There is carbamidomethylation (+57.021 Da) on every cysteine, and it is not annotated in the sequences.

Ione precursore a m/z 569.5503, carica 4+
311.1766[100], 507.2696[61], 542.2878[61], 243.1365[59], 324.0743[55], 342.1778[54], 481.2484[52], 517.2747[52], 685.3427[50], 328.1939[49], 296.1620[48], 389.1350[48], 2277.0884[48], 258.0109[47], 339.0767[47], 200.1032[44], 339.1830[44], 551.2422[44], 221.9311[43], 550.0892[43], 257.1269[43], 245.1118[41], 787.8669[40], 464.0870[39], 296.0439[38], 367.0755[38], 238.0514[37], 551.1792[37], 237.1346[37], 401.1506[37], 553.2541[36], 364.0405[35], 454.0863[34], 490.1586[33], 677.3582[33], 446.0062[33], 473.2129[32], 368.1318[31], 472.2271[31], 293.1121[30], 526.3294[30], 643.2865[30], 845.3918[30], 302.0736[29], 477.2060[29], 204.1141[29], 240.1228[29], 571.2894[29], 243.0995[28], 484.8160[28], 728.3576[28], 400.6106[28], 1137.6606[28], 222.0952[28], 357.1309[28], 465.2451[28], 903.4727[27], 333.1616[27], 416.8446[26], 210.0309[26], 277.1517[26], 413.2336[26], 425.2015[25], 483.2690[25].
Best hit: AQAVFIELEALEYLAMAHQK [90%]
Modifications: none; Calculated mass: 2274.1718 Da; Explained intensity: 9%; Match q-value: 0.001; From protein: Large ribosomal subunit protein uL4m (YML6, P51998); Protein positions: 259-278; Protein's organism: Saccharomyces cerevisiae
Ion assignments: b2 (200.10) | y8^2 (481.25) | y4 (483.27) | b5 (517.27) | y6 (685.34)

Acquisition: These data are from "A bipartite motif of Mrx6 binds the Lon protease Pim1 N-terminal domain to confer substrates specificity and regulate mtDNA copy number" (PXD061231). This one is from Saccharomyces cerevisiae. Sample details: material: mitochondria. Cleaved with trypsin. These spectra were measured on impact II. Fragment m/z values are singly charged equivalents where a charge could be assigned, and as recorded otherwise.